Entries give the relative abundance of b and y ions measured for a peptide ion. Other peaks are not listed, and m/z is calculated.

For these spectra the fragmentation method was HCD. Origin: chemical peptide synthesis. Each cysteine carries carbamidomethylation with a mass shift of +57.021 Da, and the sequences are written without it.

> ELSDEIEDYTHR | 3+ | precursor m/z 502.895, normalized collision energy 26
```
(175.12,8) y1
(207.12,13) y3^2
(243.13,10) b2
(288.65,3) y4^2
(312.18,6) y2
(346.16,3) y5^2
(410.68,15) y6^2
(413.23,12) y3
(445.19,5) b4
(467.22,31) y7^2
(531.75,30) y8^2
(574.24,3) b5
(576.29,11) y4
(589.26,40) y9^2
(632.78,100) y10^2
(689.32,3) y11^2
(691.32,21) y5
(820.36,32) y6
(933.44,9) y7
(1062.49,2) y8
```

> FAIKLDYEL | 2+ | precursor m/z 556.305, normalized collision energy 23
```
(132.10,69) y1
(219.11,29) b2
(261.14,5) y2
(332.20,8) b3
(490.76,36) b8^2
(688.40,12) b6
(780.41,15) y6
(851.47,42) b7
(893.50,43) y7
(964.53,13) y8
(980.51,100) b8
```

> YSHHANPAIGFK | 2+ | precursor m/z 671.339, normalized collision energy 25
```
(147.11,14) y1
(294.18,6) y2
(351.20,35) y3
(388.16,33) b3
(439.70,4) b8^2
(464.29,8) y4
(477.76,14) y9^2
(524.75,13) b10^2
(525.22,18) b4
(546.29,100) y10^2
(589.81,21) y11^2
(596.26,12) b5
(598.29,7) b11^2
(632.38,21) y6
(710.30,16) b6
(746.42,20) y7
(817.46,40) y8
(878.39,6) b8
(954.52,55) y9
(991.47,14) b9
(1048.50,7) b10
(1091.57,3) y10
(1195.56,7) b11
```

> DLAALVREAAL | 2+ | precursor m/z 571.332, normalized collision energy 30
```
(132.10,33) y1
(203.14,29) y2
(229.12,100) b2
(280.16,2) y5^2
(300.16,73) b3
(370.23,2) b7^2
(371.19,42) b4
(386.24,2) y7^2
(434.75,4) b8^2
(457.28,3) y9^2
(470.27,2) b9^2
(484.28,8) b5
(583.34,3) b6
(658.39,60) y6
(739.45,6) b7
(771.47,63) y7
(842.51,71) y8
(868.49,10) b8
(913.55,79) y9
(939.53,24) b9
(1010.56,20) b10
```

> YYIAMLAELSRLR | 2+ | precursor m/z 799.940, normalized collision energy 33
```
(175.12,47) y1
(288.20,14) y2
(327.13,100) b2
(440.22,39) b3
(479.30,7) y8^2
(511.26,28) b4
(531.34,6) y4
(580.33,22) y10^2
(636.88,45) y11^2
(642.30,11) b5
(644.42,19) y5
(718.41,24) y12^2
(773.46,14) y6
(844.50,23) y7
(955.46,6) b8
(957.58,21) y8
(1088.62,20) y9
(1159.66,32) y10
(1272.75,12) y11
(1311.68,11) b11
```

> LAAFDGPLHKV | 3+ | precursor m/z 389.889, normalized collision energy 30
```
(118.09,15) y1
(185.13,52) b2
(192.12,13) y3^2
(246.18,42) y2
(256.17,9) b3
(297.19,17) y5^2
(325.70,42) y6^2
(383.24,55) y3
(456.75,66) y8^2
(492.27,34) y9^2
(496.32,12) y4
(527.79,13) y10^2
(593.38,20) y5
(650.40,96) y6
(765.43,100) y7
(912.49,33) y8
```

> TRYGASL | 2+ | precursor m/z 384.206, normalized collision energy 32
```
(132.10,100) y1
(219.13,51) y2
(258.16,23) b2
(421.22,4) b3
(478.24,35) b4
(549.28,81) b5
(636.31,63) b6
```

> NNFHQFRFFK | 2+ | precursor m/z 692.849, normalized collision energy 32
```
(147.11,30) y1
(229.09,98) b2
(294.18,14) y2
(376.16,31) b3
(441.25,6) y3
(472.73,18) b7^2
(505.27,39) y7^2
(513.22,22) b4
(546.26,18) b8^2
(578.81,27) y8^2
(597.35,17) y4
(619.80,17) b9^2
(635.83,21) y9^2
(744.42,62) y5
(788.35,6) b6
(872.48,95) y6
(944.45,4) b7
(1009.54,100) y7
(1091.52,10) b8
(1156.61,27) y8
(1238.59,4) b9
```

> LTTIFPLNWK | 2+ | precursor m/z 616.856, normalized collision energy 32
```
(147.11,11) y1
(215.14,35) b2
(316.19,8) b3
(329.19,5) y5^2
(333.19,11) y2
(402.72,9) y6^2
(429.27,2) b4
(447.24,18) y3
(560.32,7) y4
(657.37,99) y5
(804.44,100) y6
(917.52,21) y7
(1018.57,37) y8
(1119.62,6) y9
```

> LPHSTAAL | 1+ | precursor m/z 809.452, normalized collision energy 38
```
(132.10,8) y1
(203.14,15) y2
(211.14,22) b2
(348.20,100) b3
(435.24,27) b4
(599.31,35) y6
(678.36,20) b7
(696.37,18) y7
```

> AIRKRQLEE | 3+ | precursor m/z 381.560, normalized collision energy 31
```
(148.06,43) y1
(185.13,3) b2
(313.22,12) b5^2
(341.23,2) b3
(377.25,34) b6^2
(401.72,1) y6^2
(433.79,30) b7^2
(479.78,6) y7^2
(498.31,100) b8^2
(536.32,9) y8^2
(625.43,2) b5
```

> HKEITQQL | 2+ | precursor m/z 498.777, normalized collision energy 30
```
(132.10,43) y1
(260.16,60) y2
(266.16,38) b2
(369.20,55) b6^2
(395.20,21) b3
(433.23,67) b7^2
(508.29,57) b4
(609.34,36) b5
(737.39,100) b6
(865.45,26) b7
```